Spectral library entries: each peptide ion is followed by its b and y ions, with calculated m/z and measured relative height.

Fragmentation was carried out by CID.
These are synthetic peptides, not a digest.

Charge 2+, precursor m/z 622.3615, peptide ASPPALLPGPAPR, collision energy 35
537.303 3 b6
543.327 100 y11²⁺
594.336 14 y6
650.387 10 b7
707.420 3 y7
988.594 2 y10

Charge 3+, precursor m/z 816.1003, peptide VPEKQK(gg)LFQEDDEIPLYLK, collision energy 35
260.197 4 y2
326.171 3 b3
373.744 8 y6²⁺
412.735 1 b6²⁺
423.260 11 y3
438.265 1 y7²⁺
454.266 5 b4
469.277 6 b7²⁺
536.344 4 y4
542.811 13 b8²⁺
553.292 1 y9²⁺
582.325 4 b5
606.840 29 b9²⁺
617.814 3 y10²⁺
633.397 100 y5
671.362 31 b10²⁺
681.843 6 y11²⁺
728.875 23 b11²⁺
746.481 26 y6
755.377 8 y12²⁺
786.389 14 b12²⁺
824.462 6 b6
850.910 14 b13²⁺
875.524 21 y7
907.452 37 b14²⁺
932.988 8 y14²⁺
937.547 23 b7
955.978 2 b15²⁺
990.551 28 y8
997.017 4 y15²⁺
1012.520 18 b16²⁺
1061.065 6 y16²⁺
1084.615 18 b8
1094.052 31 b17²⁺
1105.578 39 y9
1125.586 15 y17²⁺
1150.594 16 b18²⁺
1174.113 4 y18²⁺
1212.674 3 b9
1234.620 34 y10
1341.716 1 b10
1362.679 9 y11
1509.747 5 y12

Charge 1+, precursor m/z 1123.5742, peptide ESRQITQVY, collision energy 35
373.183 4 b3
501.242 2 b4
614.326 2 b5
715.373 2 b6
751.398 1 y6
843.432 15 b7
907.500 10 y7
942.500 38 b8
994.532 100 y8

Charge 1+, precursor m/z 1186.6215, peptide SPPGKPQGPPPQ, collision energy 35
341.182 5 y3
438.235 18 y4
467.261 2 b5
495.256 10 y5
692.373 9 b7
720.367 96 y7
749.394 19 b8
846.447 7 b9
848.462 7 y8
905.484 31 y9
943.500 2 b10
1002.537 100 y10
1040.552 4 b11
1099.589 12 y11

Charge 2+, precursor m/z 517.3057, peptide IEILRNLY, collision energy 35
182.081 46 y1
243.134 58 b2
283.158 3 y4²⁺
295.165 4 y2
356.218 18 b3
370.227 11 b6²⁺
396.242 11 y6²⁺
409.208 3 y3
426.769 60 b7²⁺
460.764 3 y7²⁺
469.302 9 b4
565.309 22 y4
625.403 11 b5
678.393 39 y5
739.446 20 b6
791.477 100 y6
852.530 58 b7
920.520 8 y7

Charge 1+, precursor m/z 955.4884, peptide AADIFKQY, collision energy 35
310.140 2 y2
371.193 7 b4
438.235 13 y3
518.261 31 b5
585.303 12 y4
646.356 14 b6
698.387 10 y5
774.414 100 b7
813.414 7 y6

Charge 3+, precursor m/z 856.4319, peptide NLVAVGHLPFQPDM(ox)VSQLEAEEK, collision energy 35
276.155 2 y2
327.203 8 b3
398.240 3 b4
405.198 2 y3
476.235 7 y4
497.308 4 b5
516.764 2 y9²⁺
524.801 1 b10²⁺
588.830 16 b11²⁺
590.282 4 y10²⁺
605.278 8 y5
637.356 2 b12²⁺
691.389 2 b7
694.870 3 b13²⁺
696.322 100 y12²⁺
718.362 8 y6
760.351 14 y13²⁺
768.387 9 b14²⁺
804.473 12 b8
817.922 12 b15²⁺
846.420 4 y7
882.411 8 y15²⁺
901.525 6 b9
925.467 6 b17²⁺
933.452 26 y8
938.953 4 y16²⁺
982.009 10 b18²⁺
1007.483 3 y17²⁺
1032.521 7 y9
1035.994 12 y18²⁺
1046.530 10 b19²⁺
1048.594 14 b10
1082.049 8 b20²⁺
1085.528 10 y19²⁺
1121.046 38 y20²⁺
1146.570 5 b21²⁺
1170.581 25 y21²⁺
1176.652 54 b11
1179.556 5 y10
1211.091 3 b22²⁺
1294.583 2 y11
1391.636 21 y12

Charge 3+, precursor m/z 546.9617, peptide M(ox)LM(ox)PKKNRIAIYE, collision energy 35
261.127 2 b2
311.124 14 y2
408.162 3 b3
495.245 1 y4
516.278 2 b8²⁺
572.820 2 b9²⁺
608.329 6 y5
616.362 13 y10²⁺
633.310 13 b5
664.881 33 b11²⁺
689.879 7 y11²⁺
746.421 100 y12²⁺